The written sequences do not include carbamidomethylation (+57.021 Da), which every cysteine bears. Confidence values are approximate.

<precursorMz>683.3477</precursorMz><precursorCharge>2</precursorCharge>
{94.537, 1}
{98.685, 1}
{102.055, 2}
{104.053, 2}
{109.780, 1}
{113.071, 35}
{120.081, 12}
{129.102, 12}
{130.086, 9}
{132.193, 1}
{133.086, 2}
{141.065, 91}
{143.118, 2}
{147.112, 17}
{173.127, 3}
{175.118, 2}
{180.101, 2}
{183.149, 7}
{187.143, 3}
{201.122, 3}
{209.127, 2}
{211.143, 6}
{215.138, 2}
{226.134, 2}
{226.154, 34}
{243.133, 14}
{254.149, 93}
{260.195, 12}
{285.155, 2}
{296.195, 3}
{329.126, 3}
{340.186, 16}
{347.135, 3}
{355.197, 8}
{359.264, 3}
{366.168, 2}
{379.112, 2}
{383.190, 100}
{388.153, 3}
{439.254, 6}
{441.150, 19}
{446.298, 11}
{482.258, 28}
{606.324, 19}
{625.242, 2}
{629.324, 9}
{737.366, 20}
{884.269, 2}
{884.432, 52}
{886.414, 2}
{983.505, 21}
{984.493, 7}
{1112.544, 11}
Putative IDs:
* [Carbamyl]-PLEVFMCSVLK | high
Modifications: carbamylation on the N-terminus
Elemental formula: C61H100N14O17S2
Mass error: -1.7 ppm
Bond coverage: 10 of 10
Protein: Small COPII coat GTPase SAR1B (SAR1B, Q9Y6B6)
Location: 172-182
Residues whose order the peaks leave open: none
Fragment assignments:
- imm. E, 102.055
- imm. M, 104.053
- a1, 113.071
- imm. F, 120.081
- y1-H2O, 129.102
- y1-NH3, 130.086
- b1, 141.065
- y1, 147.112
- internal LE-CO, 215.138
- a2, 226.154
- internal LE, 243.133
- b2, 254.149
- y2, 260.195
- internal CSV-H2O, 329.126
- internal CSV, 347.135
- a3, 355.197
- y3, 359.264
- internal MCS, 379.112
- b3, 383.190
- y4, 446.298
- b4, 482.258
- y5, 606.324
- b5, 629.324
- y6, 737.366
- y7, 884.432
- y8, 983.505
- y9, 1112.544

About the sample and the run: Origin (species): Homo sapiens. Sample conditions: material: glioblastoma cell line cells. The experiment used HCD for fragmentation.